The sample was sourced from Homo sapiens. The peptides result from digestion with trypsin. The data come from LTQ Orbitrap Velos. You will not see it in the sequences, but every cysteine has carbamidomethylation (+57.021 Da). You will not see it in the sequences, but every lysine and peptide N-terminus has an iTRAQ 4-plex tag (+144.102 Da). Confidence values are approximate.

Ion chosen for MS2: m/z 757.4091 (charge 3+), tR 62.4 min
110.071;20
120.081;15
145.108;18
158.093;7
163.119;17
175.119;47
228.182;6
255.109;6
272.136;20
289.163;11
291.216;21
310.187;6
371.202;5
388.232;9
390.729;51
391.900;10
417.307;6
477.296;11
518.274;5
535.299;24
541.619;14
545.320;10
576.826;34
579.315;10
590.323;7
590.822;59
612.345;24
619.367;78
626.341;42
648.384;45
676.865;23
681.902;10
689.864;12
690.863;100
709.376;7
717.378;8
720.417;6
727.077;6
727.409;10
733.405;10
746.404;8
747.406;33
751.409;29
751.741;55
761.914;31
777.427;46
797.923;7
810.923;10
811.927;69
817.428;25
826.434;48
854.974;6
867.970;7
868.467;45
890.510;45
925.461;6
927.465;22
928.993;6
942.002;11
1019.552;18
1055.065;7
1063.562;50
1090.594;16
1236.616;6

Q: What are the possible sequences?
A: KSDECKAEIELFVNR
Conf.: 99%

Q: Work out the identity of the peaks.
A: imm. F 120.08, whole tag 145.11, y(1)-NH3 158.09, y(1) 175.12, y(2)-NH3 272.14, y(2) 289.16, b(3)++ 310.19, y(3)-NH3 371.20, y(3) 388.23, b(1) 417.31, y(4)-NH3 518.27, y(4) 535.30, b(6)++ 590.82, b(3) 619.37, b(7)++ 626.34, y(5) 648.38, y(10)++ 681.90, b(8)++ 690.86, b(9)++ 747.41, precursor-H2O+++ 751.41, precursor-NH3+++ 751.74, y(11)++ 761.91, y(6) 777.43, b(10)++ 811.93, y(12)-H2O++ 817.43, y(12)++ 826.43, b(11)++ 868.47, y(7) 890.51, y(14)++ 927.47, b(12)++ 942.00, y(8) 1019.55, y(9) 1090.59

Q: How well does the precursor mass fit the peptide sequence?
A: The m/z calculates to 757.4107, so the error is -2.1 ppm.

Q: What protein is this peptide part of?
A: Transmembrane 9 superfamily member 2 (TM9SF2, Q99805), residues 52 to 66.

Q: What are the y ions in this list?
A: y1, y2, y3, y4, y5, y6, y7, y8, y9, y10, y11, y12 and y14.